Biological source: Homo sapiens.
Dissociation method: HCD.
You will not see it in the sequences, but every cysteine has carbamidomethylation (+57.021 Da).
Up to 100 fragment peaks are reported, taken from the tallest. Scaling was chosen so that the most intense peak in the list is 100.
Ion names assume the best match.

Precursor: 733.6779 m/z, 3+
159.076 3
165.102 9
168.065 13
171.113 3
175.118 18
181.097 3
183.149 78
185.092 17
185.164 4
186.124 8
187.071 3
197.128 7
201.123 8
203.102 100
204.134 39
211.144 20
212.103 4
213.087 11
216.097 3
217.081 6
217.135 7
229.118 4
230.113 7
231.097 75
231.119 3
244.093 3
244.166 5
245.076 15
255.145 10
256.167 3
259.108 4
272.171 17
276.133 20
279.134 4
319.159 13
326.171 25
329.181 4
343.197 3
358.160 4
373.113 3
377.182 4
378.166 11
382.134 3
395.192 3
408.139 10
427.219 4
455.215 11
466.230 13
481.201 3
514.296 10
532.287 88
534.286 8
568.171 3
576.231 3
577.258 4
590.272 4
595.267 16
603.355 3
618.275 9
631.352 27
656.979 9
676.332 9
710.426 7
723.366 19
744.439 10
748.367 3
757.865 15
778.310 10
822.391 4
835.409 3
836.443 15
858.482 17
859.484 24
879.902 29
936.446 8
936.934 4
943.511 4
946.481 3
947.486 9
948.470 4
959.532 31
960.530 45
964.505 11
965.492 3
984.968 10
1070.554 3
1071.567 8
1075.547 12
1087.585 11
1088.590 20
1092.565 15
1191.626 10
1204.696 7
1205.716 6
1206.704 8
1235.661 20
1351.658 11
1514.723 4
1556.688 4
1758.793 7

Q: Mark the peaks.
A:
y2: 204.134
y3: 319.159
y4: 466.230
y5: 595.267
y6: 723.366
y7: 836.443
y8: 964.505
y9: 1092.565
y10: 1191.626
y11: 1351.658
y11²⁺: 676.332
y12: 1514.723
y12²⁺: 757.865
y13²⁺: 822.391
y14: 1758.793
y14²⁺: 879.902
y15²⁺: 936.446
y16²⁺: 984.968
y16³⁺: 656.979
b2: 231.097
y2-H2O: 186.124
y5-H2O: 577.258
y8-H2O: 946.481
y8-NH3: 947.486
y9-NH3: 1075.547
b2-H2O: 213.087
a2: 203.102
internal-PID: 326.171
internal-IDE: 358.160
internal-DEY: 408.139
internal-EPID: 455.215
internal-DEYC: 568.171
internal-PIDEY: 618.275

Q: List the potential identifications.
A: TEPIDEYCVQQLKEFDGK, 99%